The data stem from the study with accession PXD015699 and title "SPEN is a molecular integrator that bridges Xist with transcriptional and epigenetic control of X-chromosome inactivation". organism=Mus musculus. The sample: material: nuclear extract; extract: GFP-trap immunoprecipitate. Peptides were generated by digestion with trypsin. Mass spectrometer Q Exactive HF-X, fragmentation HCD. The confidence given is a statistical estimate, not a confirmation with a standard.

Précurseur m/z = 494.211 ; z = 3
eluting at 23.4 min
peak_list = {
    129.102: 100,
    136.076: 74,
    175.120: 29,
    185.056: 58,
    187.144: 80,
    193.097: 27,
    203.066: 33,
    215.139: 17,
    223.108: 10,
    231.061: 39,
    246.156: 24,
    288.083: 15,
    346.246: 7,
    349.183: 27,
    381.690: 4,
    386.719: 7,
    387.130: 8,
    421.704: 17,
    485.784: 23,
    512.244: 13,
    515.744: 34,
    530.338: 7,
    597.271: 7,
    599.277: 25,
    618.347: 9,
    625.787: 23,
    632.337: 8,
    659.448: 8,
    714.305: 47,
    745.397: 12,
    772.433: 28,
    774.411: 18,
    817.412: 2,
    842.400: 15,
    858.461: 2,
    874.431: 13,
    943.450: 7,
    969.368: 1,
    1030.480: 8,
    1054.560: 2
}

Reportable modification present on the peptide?
The answer is no.

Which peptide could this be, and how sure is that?
DDGYSTKDSYSSR
Conf.: 99%

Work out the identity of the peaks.
136.08 (imm. Y); 175.12 (y1); 203.07 (a2); 231.06 (b2); 288.08 (b3); 349.18 (y3); 421.70 (y7++); 512.24 (y4); 515.74 (y9++); 597.27 (y10++); 599.28 (y5); 625.79 (y11++); 714.31 (y6); 842.40 (y7); 943.45 (y8); 1030.48 (y9)